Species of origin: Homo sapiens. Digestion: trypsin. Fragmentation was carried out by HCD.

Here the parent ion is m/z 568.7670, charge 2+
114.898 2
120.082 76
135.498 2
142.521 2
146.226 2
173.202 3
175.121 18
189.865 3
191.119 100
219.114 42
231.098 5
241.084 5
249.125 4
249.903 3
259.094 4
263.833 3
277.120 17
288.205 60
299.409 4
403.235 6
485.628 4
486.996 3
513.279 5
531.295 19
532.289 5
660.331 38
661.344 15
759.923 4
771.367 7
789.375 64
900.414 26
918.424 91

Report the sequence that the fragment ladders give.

With a charge of 2+, the precursor at m/z 568.7670 amounts to 1135.519 Da as a neutral molecule.

Starting from water plus a proton (19.018), the y series reads from the C-terminus:
y1 175.121: +156.103 = R
y2 288.205: +113.084 = L/I
y3 403.235: +115.030 = a mass that would fit D
y4 531.295: +128.060 = Q
y5 660.331: +129.036 = E
y6 789.375: +129.044 = E
y7 918.424: +129.049 = E
Difference between MH+ and the last y ion: 218.10 = maybe A + F; order not shown

Partial sequence: <gap 218.10>EEEQ<gap 115.030>LR. Read L as L or I.

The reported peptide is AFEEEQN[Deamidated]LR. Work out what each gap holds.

218.10 = AF (calculated 218.106)
115.030 = N[Deamidated] (calculated 115.027)
Whole peptide: calculated 1135.515 Da, measured 1135.519.

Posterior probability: 0.99
Ions assigned: [(120.082, "immonium F"), (175.121, "y1"), (191.119, "a2"), (219.114, "b2"), (231.098, "EE-CO internal"), (241.084, "EE-H2O internal"), (249.125, "FE-CO internal"), (259.094, "EE internal"), (277.120, "FE internal"), (288.205, "y2"), (403.235, "y3"), (513.279, "y4-H2O"), (531.295, "y4"), (660.331, "y5"), (771.367, "y6-H2O"), (789.375, "y6"), (900.414, "y7-H2O"), (918.424, "y7")]